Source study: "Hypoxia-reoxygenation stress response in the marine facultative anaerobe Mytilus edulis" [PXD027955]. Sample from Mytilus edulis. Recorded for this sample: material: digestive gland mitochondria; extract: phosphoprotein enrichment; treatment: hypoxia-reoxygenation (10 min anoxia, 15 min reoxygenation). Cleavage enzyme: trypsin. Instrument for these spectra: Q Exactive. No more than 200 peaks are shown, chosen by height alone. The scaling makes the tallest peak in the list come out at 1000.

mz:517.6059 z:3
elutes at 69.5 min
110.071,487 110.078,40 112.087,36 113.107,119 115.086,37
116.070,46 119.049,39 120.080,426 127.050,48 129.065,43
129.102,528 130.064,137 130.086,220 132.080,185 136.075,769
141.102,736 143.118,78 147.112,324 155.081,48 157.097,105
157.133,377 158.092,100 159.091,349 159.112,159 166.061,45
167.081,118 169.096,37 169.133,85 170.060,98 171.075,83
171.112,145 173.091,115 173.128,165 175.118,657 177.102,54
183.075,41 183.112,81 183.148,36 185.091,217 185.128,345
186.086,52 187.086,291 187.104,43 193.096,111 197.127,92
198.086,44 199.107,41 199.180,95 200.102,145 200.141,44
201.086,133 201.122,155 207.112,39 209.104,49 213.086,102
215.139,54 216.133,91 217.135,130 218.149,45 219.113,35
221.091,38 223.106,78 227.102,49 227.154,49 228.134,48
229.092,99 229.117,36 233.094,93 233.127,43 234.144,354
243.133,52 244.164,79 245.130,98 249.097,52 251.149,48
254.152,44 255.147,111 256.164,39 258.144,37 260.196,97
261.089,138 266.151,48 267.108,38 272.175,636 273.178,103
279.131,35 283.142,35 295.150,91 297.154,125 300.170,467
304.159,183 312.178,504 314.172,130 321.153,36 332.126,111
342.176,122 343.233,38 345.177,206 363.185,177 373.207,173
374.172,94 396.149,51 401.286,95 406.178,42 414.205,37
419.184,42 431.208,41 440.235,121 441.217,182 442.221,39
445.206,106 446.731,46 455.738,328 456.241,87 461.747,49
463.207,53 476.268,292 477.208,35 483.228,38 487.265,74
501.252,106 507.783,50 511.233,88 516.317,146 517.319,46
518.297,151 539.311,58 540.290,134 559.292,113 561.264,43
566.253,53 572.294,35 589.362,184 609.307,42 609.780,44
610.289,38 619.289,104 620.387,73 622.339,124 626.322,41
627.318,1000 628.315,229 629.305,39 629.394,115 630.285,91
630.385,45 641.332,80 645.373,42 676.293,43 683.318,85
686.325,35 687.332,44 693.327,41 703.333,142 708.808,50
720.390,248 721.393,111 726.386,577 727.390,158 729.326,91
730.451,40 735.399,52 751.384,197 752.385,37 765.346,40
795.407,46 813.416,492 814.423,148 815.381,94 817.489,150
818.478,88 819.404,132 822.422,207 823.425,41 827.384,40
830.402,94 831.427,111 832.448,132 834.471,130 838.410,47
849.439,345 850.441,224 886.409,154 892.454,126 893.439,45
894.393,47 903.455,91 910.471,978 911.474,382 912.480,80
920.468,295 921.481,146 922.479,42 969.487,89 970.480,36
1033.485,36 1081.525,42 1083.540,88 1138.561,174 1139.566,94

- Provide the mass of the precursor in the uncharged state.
  1549.796 Da, the result of (m/z minus 1.00728) times 3.

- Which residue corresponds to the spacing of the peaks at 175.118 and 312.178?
  Spacing 137.060 -> histidine (H), residue mass 137.059.

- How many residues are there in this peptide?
  Peptide length = 14 residues.

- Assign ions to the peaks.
  y1 at 175.118 | y2 at 312.178 | y3 at 441.217 | y4 at 540.290 | y5 at 627.318 | y6 at 726.386 | y7 at 813.416 | y8 at 910.471 | y8²⁺ at 455.738 | y10 at 1081.525 | y11 at 1138.561 | y12²⁺ at 626.322 | b2 at 300.170 | b6 at 641.332 | y1-NH3 at 158.092 | y2-NH3 at 295.150 | y5-H2O at 609.307 | y7-H2O at 795.407 | y8-H2O at 892.454 | y8-NH3 at 893.439 | y8-H2O²⁺ at 446.731 | y11-NH3²⁺ at 561.264 | b7-H2O at 720.390 | a2 at 272.175 | IGG internal at 228.134 | GGN internal at 229.092 | IGGN internal at 342.176 | SVSV internal at 373.207 | immonium H at 110.071 | immonium R-NH3 at 112.087 | immonium W at 159.091 | a2+i at 273.178 | y3+i at 442.221 | y8²⁺+i at 456.241 | b7-H2O+i at 721.393 | y6+i at 727.390 | y7+i at 814.423 | y8+i at 911.474 | y8+2i at 912.480 | y11+i at 1139.566

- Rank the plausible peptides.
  {"LWIGGNPSVSVEHR": "99%"}

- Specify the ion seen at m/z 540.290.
  At m/z 540.290 the ion is y4, which denotes the last 4 residues (VEHR), charge 1+.

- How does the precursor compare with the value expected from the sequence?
  Since the calculated m/z is 517.6073, the error works out to -2.7 ppm.

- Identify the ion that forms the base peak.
  Peak m/z 627.318 -> y5: the last 5 residues (SVEHR), charge 1+.

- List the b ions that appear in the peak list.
  b2 and b6.